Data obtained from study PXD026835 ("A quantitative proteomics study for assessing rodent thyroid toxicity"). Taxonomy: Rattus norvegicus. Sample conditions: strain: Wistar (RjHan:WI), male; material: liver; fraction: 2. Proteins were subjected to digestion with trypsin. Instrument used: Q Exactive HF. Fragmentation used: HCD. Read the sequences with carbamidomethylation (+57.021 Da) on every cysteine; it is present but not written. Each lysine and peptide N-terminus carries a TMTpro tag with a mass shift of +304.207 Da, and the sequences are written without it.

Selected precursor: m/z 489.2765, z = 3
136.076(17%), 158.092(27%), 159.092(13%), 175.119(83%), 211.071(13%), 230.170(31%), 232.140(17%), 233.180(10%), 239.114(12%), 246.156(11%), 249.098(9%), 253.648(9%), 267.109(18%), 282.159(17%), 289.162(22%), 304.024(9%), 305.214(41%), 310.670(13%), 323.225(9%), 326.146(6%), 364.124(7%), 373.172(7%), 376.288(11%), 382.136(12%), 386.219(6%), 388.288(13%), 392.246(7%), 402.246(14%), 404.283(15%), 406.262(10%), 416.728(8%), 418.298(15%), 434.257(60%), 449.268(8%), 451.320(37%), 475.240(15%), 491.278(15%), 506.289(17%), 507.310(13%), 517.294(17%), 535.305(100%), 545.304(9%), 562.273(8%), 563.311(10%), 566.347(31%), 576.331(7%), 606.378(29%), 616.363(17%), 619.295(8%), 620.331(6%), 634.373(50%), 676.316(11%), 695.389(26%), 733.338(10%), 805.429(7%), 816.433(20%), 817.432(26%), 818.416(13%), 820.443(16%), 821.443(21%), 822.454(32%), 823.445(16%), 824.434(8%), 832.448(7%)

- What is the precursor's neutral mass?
  It is 1464.808 Da, since (m/z − 1.00728) × 3 gives that value.

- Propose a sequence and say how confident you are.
  ETVHEDK
Confidence: very strong, 99%

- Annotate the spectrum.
  b2: 535.31
b1: 434.26
b3: 634.37
intact tag: 305.21
y1: 451.32
y2: 566.35
a3: 606.38
y3: 695.39
b3-18: 616.36
b2-18: 517.29
a2: 507.31
int. HED: 382.14
a1: 406.26
y4(2+): 416.73
y4: 832.45
int. HED-18: 364.12
b4(2+): 386.22